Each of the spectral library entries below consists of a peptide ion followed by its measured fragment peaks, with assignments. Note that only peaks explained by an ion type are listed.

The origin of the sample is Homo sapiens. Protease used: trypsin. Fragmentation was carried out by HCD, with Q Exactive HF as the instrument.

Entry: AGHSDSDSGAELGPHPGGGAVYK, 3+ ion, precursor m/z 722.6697
(129.102,36) = y1-H2O
(130.086,15) = y1-NH3
(136.076,100) = Y immonium
(147.113,38) = y1
(248.116,7) = b3-H2O
(266.126,22) = b3
(310.176,25) = y2
(353.157,8) = b4
(439.234,6) = PGGGAV internal
(468.185,6) = b5
(679.981,14) = y21+++
(705.358,22) = y15++
(716.662,13) = prec-H2O+++
(748.398,32) = y8
(748.880,9) = y16++
(879.385,11) = b20++
(907.429,7) = y19++
(928.913,11) = b21++
(950.936,15) = y20++
(1014.387,8) = b11
(1039.539,10) = y11
Estimated confidence: 99%